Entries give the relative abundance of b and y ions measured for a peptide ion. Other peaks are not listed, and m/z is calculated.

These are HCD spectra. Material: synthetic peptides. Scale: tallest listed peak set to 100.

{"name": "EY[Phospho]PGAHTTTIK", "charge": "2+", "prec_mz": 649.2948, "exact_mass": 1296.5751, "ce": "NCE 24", "mz": [147.113, 260.197, 361.245, 373.080, 462.292, 463.259, 563.340, 584.774, 598.191, 700.399, 735.250, 771.436, 828.457, 925.510, 1151.477], "ab": [12, 4, 4, 63, 4, 80, 9, 13, 3, 13, 2, 3, 5, 100, 3], "label": ["y1", "y2", "y3", "b2", "y4", "y9++", "y5", "y10++", "b5", "y6", "b6", "y7", "y8", "y9", "b10"]}

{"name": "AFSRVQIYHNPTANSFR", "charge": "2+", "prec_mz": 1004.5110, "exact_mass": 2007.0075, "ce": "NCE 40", "mz": [175.119, 219.113, 306.145, 322.187, 409.219, 462.246, 522.255, 523.262, 551.793, 561.314, 594.299, 608.815, 657.341, 689.373, 695.347, 707.865, 743.383, 792.400, 800.405, 802.457, 843.921, 851.942, 895.458, 906.443, 965.520, 1043.502, 1102.579, 1206.565, 1216.622, 1319.649, 1447.708, 1546.776], "ab": [95, 60, 15, 21, 19, 56, 3, 16, 33, 16, 20, 64, 8, 34, 7, 7, 3, 100, 3, 34, 4, 3, 6, 54, 63, 56, 36, 57, 48, 23, 24, 16], "label": ["y1", "b2", "b3", "y2", "y3", "b4", "y9++", "y4", "b9++", "b5", "y5", "b10++", "b11++", "b6", "y6", "b12++", "b13++", "y7", "b14++", "b7", "b15++", "y14++", "y15++", "y8", "b8", "y9", "b9", "y10", "b10", "y11", "y12", "y13"]}

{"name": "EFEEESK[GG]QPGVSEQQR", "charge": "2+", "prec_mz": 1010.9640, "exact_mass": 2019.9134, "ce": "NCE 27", "mz": [277.118, 431.236, 535.203, 647.311, 664.246, 803.401, 808.387, 872.908, 900.453, 993.416, 1028.512, 1121.475, 1357.682, 1374.617, 1486.724], "ab": [3, 4, 5, 25, 6, 6, 3, 5, 100, 11, 24, 23, 8, 4, 3], "label": ["b2", "y3", "b4", "y5", "b5", "y7", "y13++", "y14++", "y8", "b7", "y9", "b8", "y11", "b11", "y12"]}

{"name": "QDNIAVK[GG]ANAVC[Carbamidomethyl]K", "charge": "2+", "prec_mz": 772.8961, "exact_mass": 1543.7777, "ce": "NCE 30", "mz": [147.113, 244.093, 307.143, 358.136, 406.212, 452.737, 471.220, 477.249, 502.271, 537.790, 542.257, 591.292, 594.332, 641.325, 662.329, 904.467, 1003.535, 1074.572, 1187.656, 1301.699], "ab": [8, 25, 55, 40, 12, 3, 17, 14, 6, 6, 13, 20, 3, 5, 50, 83, 53, 100, 9, 9], "label": ["y1", "b2", "y2", "b3", "y3", "y7++", "b4", "y4", "y8++", "y9++", "b5", "y5", "y10++", "b6", "y6", "y7", "y8", "y9", "y10", "y11"]}